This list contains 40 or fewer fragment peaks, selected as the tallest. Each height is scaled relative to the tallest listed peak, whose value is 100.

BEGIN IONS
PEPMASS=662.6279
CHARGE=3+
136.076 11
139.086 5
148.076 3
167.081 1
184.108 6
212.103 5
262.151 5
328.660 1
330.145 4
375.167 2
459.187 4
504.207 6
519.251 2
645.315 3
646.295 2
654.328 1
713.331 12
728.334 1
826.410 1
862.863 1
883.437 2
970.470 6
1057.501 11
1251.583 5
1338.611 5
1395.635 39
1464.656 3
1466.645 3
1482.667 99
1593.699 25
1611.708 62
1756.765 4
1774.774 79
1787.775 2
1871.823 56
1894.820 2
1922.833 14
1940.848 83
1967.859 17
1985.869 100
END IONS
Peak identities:
imm Y: 136.08
a(2)+: 184.11
b(2)+: 212.10
y(2)+: 262.15
y(5)++: 328.66
b(3)+: 375.17
b(4)+: 504.21
y(4)+: 519.25
y(6)+: 713.33
y(7)+: 826.41
b(17)++: 862.86
y(8)+: 883.44
y(9)+: 970.47
y(10)+: 1057.50
y(12)+: 1251.58
y(13)+: 1338.61
y(14)+: 1395.64
y(15)-H2O+: 1464.66
y(15)+: 1482.67
y(16)-H2O+: 1593.70
y(16)+: 1611.71
y(17)-H2O+: 1756.77
y(17)+: 1774.77
y(18)+: 1871.82
parent+: 1985.87
Candidates, best first: {"[Carbamidomethyl]-GPYESGSGHSSGLGHQESR": "85%"}
Mods: carbamidomethylation on the N-terminus | Formula: C80H120N28O32 | Precursor error: -0.2 ppm | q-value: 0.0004 | Protein match: Hornerin (HRNR, Q86YZ3) | Order not fixed by the main ion series: G8-H9, Q16-E17, S18-R19

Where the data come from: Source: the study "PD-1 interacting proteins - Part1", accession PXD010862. Source species: Mus musculus. Recorded for this sample: material: CD4+ effector T cells; extract: Strep-Tactin affinity purification of PD-1 complexes. Digestion protease: trypsin. Analysis was carried out on Orbitrap Fusion Lumos. Fragments with a clear isotope pattern were recalculated as singly charged ions.